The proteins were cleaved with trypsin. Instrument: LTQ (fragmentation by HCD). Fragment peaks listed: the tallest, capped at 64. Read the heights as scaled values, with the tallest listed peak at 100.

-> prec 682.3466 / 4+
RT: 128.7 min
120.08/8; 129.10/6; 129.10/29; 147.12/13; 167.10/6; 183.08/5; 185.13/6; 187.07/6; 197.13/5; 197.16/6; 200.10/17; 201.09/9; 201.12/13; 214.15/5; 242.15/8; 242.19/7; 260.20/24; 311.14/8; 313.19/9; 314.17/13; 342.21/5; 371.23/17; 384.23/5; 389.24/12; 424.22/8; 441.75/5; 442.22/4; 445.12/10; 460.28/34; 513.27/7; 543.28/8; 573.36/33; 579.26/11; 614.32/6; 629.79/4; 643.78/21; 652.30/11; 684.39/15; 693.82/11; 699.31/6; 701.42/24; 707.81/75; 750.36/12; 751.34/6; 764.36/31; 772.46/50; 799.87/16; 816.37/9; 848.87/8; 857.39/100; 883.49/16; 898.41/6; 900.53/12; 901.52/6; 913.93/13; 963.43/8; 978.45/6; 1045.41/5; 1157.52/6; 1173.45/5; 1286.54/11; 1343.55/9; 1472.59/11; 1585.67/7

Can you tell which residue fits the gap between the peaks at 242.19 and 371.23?
The spacing of 129.04 matches glutamate (E), whose residue mass is 129.04.

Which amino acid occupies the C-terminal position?
Lysine, symbol K.

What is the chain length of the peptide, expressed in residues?
A total of 24 residues.

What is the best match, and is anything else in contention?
{"KLEGDASDFH[Carbamidomethyl]EQIADLQAQIAELK": "strong, 90%"}

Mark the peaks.
imm. F at 120.08, y1+ at 147.12, int AE-H2O at 183.08, int IA at 185.13, int EG at 187.07, int QA at 200.10, int AE at 201.09, int QI-CO at 214.15, int QI at 242.15, b2+ at 242.19, y2+ at 260.20, int QIA at 313.19, int IAE at 314.17, y6-H2O++ at 342.21, b3+ at 371.23, int AQIA at 384.23, y3+ at 389.24, y8-H2O++ at 441.75, y4+ at 460.28, b5+ at 543.28, y5+ at 573.36, b10++ at 579.26, b6+ at 614.32, b11++ at 643.78, y6-NH3+ at 684.39, b12-NH3++ at 699.31, y6+ at 701.42, b12++ at 707.81, b13++ at 764.36, y7+ at 772.46, b14++ at 799.87, b8+ at 816.37, b15-NH3++ at 848.87, b15++ at 857.39, y8-NH3+ at 883.49, b16++ at 913.93, b9+ at 963.43, b10+ at 1157.52

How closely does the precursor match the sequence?
Using the theoretical m/z of 682.3462, one obtains an error of +0.5 ppm.

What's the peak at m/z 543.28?
m/z 543.28 represents b5+, namely the first 5 residues (KLEGD), charge 1+.

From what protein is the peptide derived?
Myosin-11 (MYH11, P35749), residues 1059 to 1082.

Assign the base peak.
The peak at m/z 857.39 is the ion b15++, which here means the first 15 residues (KLEGDASDFHEQIAD), charge 2+.